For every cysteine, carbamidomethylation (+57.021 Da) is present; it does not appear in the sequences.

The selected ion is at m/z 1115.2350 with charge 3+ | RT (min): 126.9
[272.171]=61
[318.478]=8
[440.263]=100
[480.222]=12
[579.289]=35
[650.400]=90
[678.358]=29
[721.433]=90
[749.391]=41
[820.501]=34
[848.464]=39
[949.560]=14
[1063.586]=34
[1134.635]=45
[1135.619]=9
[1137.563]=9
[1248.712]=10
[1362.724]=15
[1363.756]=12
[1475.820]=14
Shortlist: {"AGHDVVVAVSAMGDTTDELLDLANEVAPIPAPR": "99%"}
Formula: C144H235N39O50S | Monoisotopic mass: 3342.6766 Da | Cleavages seen: 16 of 32 | Protein: Aspartate kinase (NMQ05_13965, A0ACD4B3Z8) | Order taken from the database: A1-V5, S10-M12, G13-L19, D21-L22, P28-I29, P30-A31, P32-R33
Fragment annotation:
272.171  y2
440.263  y4
480.222  b5
579.289  b6
650.400  y6
678.358  b7
721.433  y7
749.391  b8
820.501  y8
848.464  b9
949.560  y9
1063.586  y10
1134.635  y11
1137.563  b12
1362.724  y13
1475.820  y14

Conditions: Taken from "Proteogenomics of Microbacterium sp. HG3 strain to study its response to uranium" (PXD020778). Source species: Microbacterium sp. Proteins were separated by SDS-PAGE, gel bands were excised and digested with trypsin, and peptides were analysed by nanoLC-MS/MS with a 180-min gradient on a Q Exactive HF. Protease used: trypsin. What were the spectra measured on? Q Exactive HF.